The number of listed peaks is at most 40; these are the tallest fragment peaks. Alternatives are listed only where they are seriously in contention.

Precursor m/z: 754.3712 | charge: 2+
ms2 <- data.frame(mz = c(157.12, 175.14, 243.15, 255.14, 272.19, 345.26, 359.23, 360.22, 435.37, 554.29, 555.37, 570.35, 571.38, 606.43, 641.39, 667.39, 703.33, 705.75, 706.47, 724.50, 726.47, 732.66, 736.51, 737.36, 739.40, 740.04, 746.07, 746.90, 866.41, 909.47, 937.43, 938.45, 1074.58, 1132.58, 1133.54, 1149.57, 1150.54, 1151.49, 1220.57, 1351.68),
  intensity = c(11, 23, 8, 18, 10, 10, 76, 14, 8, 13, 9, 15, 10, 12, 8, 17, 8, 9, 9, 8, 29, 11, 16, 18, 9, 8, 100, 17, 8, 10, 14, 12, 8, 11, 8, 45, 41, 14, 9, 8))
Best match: RMTGSGIYAPDSPR
Conf.: 99%
Other contenders: -
Modified residues: none
Error: +1.9 ppm
Share of listed intensity explained: 50%
Bonds covered: 8 of 13
Neutral mass: 1506.728 Da
Assigned peaks:
* 157.12 = y(1)-H2O
* 175.14 = y(1)
* 255.14 = y(2)-NH3
* 272.19 = y(2)
* 359.23 = y(3)
* 360.22 = y(3) isotope
* 554.29 = y(5)-NH3
* 667.39 = b(13)²⁺ or y(13)-H2O²⁺
* 703.33 = b(7)
* 866.41 = b(8)
* 909.47 = a(9)
* 937.43 = b(9)
* 1132.58 = b(11)-NH3
* 1133.54 = b(11)-NH3 isotope
* 1149.57 = b(11)
* 1150.54 = b(11) isotope
* 1220.57 = y(12)
* 1351.68 = y(13)

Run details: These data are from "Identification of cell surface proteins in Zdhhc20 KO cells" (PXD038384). The sample was prepared from Mus musculus. Cell surface proteins biotinylated with Sulfo-NHS-SS-biotin and enriched, then digested; about 1 µg loaded on Evotips and separated on an Evosep One (15 cm column, 44 min) coupled to an Orbitrap Fusion Lumos, positive mode, with ion trap CID MS2. Sample details: material: pancreatic cancer cells; genotype: wild type (parental); extract: cell surface biotinylation enrichment. The digestion used trypsin. The instrument was Orbitrap Fusion Lumos, and the fragmentation method was HCD. Expect fragment mass errors of up to 0.5 m/z.